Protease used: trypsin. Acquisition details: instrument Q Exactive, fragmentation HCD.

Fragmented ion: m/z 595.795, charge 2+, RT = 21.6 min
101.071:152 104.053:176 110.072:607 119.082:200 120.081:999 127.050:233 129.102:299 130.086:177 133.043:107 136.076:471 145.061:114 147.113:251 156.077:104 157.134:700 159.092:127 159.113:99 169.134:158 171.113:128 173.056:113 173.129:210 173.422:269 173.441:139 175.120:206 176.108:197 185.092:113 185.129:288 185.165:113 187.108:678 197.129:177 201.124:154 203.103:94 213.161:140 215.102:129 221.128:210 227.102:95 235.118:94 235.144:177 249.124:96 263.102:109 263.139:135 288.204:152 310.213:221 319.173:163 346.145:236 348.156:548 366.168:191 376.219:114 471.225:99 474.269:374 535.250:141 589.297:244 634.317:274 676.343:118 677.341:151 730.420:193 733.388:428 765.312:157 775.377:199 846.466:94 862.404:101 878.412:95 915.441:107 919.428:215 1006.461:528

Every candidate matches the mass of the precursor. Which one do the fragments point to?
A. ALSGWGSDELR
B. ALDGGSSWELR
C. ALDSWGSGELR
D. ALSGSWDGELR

Answer: D
Number of matched b and y ions: 6 for A, 4 for B, 5 for C and 9 for D.

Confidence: almost certain, 99%
What each peak is: {"157.13": "a2", "159.09": "imm W", "175.12": "y1", "185.13": "b2", "288.20": "y2", "474.27": "y4", "589.30": "y5", "775.38": "y6", "862.40": "y7", "919.43": "y8", "1006.46": "y9"}